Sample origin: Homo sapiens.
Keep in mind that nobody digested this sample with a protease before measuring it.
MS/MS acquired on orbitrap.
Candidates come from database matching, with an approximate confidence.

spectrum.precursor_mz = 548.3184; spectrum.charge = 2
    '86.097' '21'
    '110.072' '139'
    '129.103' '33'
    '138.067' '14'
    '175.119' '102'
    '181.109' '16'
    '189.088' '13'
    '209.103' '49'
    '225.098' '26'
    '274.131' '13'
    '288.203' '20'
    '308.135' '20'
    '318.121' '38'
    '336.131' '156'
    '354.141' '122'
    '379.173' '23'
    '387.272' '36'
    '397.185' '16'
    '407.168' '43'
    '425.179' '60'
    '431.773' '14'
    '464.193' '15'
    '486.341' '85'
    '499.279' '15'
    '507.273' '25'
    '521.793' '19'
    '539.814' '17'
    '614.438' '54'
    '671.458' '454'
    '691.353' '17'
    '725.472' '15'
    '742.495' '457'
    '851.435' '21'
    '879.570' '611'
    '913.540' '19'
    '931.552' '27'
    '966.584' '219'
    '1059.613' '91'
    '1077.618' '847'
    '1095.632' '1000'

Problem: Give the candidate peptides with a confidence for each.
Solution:
1. ESHAGKVVLR (confidence 99%)

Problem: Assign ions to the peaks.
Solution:
ion	m/z
L/I immonium	86.097
H immonium	110.072
y1	175.119
internal-HA-CO	181.109
a2	189.088
internal-HA	209.103
internal-SH	225.098
y2	288.203
b3-H2O	336.131
b3	354.141
y3	387.272
a4	397.185
b4-H2O	407.168
b4	425.179
b5-H2O	464.193
y4	486.341
y5	614.438
y6	671.458
b7-H2O	691.353
y7-NH3	725.472
y7	742.495
y9	966.584
parent	1095.632